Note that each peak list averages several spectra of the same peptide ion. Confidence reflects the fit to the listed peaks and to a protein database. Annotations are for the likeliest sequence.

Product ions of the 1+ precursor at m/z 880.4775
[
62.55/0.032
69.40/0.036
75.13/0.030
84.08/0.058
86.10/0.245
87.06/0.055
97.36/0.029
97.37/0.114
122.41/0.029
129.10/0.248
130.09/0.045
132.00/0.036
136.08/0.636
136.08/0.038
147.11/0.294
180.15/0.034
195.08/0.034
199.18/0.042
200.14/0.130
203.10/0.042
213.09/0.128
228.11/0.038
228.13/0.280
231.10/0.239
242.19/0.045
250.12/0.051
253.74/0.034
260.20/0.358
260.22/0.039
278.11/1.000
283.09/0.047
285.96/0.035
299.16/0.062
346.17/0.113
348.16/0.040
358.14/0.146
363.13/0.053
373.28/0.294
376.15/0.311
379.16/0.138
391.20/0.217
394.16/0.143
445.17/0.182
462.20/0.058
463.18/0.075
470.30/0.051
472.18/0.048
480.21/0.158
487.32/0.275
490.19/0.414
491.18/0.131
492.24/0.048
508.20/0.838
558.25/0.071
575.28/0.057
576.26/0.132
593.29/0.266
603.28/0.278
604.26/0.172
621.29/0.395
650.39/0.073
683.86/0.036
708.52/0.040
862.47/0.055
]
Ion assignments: 147.11 (y1), 260.20 (y2), 373.28 (y3), 487.32 (y4), 650.39 (y5), 231.10 (b2), 394.16 (b3), 508.20 (b4), 621.29 (b5), 129.10 (y1-18), 242.19 (y2-18), 470.30 (y4-17), 490.19 (b4-18), 491.18 (b4-17), 603.28 (b5-18), 604.26 (b5-17), 203.10 (a2), 480.21 (a4), 593.29 (a5), 862.47 (precursor-18), 200.14 (NI-28 internal), 228.13 (NI internal), 250.12 (YN-28 internal), 278.11 (YN internal), 379.16 (TYN internal), 391.20 (YNI internal), 492.24 (TYNI internal), 84.08 (K-17 immonium), 86.10 (L/I immonium), 87.06 (N immonium), 136.08 (Y immonium)
Rank 1: ETYNILK, high
Modifications: none; Elemental formula: C40H65N9O13; Explained intensity: 77%; Backbone bonds with an ion: 5 of 6; Protein: Endoribonuclease YicC (yicC, P23839); Location: 227-233; Order taken from the database: E1-T2

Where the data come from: The sample was sourced from Escherichia coli. Ions fragmented via HCD.